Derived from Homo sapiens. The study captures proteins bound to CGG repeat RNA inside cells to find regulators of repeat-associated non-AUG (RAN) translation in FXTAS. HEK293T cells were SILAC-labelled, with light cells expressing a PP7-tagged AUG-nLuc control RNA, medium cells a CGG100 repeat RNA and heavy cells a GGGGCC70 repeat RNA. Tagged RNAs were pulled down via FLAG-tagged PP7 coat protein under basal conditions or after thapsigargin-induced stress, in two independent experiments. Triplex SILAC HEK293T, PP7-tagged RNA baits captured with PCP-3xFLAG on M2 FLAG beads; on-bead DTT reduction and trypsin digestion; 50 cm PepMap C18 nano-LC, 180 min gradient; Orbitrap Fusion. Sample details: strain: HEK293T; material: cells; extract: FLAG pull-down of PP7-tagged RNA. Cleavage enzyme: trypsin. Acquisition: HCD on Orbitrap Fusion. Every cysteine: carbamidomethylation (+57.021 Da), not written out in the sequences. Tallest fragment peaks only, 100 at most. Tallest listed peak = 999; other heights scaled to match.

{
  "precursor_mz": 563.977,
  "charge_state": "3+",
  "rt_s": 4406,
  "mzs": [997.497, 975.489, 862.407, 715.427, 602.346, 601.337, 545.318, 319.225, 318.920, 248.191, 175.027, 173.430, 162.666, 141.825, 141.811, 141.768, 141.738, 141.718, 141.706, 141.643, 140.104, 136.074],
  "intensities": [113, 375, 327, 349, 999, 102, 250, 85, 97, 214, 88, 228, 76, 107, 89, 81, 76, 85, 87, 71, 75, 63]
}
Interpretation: TK(+4.03)AEEPSDLIGPEAPK(+4.03) (90%)
Formula: C73H112[2H]8N18O27
Calculated mass: 1688.9072 Da
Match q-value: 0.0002
Protein match: NF-kappa-B-activating protein (NKAP, Q8N5F7)
Residues: 282-297
Peak annotations:
- 248.191: y2
- 319.225: y3
- 545.318: y5
- 602.346: y6
- 715.427: y7
- 862.407: b8
- 975.489: b9